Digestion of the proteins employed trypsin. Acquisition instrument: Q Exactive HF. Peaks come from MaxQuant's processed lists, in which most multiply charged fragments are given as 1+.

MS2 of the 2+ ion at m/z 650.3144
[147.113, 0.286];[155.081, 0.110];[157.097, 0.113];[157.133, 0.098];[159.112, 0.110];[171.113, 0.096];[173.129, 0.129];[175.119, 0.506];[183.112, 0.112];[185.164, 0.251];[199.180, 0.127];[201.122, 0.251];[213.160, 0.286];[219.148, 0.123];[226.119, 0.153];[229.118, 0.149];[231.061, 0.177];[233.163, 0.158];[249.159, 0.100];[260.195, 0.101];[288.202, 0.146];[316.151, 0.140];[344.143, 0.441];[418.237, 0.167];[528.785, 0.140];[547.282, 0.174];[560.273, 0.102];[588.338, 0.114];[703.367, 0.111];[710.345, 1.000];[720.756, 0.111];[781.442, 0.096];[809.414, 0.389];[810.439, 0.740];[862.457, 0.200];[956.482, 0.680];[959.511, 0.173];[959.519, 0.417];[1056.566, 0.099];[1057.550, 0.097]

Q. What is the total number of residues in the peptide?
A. The peptide is 11 residues long.

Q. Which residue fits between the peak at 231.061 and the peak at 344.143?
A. With a residue mass of 113.084, leucine or isoleucine (L/I) matches the gap of 113.082.

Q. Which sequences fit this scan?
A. DDIFVYEVSGR
Conf.: confident, 99%
Also possible: n/a

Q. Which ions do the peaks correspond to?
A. y1 +R 175.119 | y4 +VSG 418.237 | y5 +E 547.282 | y6 +Y 710.345 | y7 +V 809.414 | y8 +F 956.482 | b2 +DD 231.061 | b3 +I 344.143 | a3 316.151 | int(DI-CO) 201.122 | int(DI) 229.118

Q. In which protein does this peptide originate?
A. Ubiquitin carboxyl-terminal hydrolase 11 (USP11, P51784), residues 567 to 577.

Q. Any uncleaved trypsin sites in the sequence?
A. The peptide contains none.

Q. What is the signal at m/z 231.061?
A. The m/z 231.061 peak is b2, meaning the first 2 residues (DD), charge 1+.

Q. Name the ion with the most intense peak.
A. Ion y6 is the peak at m/z 710.345: the last 6 residues (YEVSGR), charge 1+.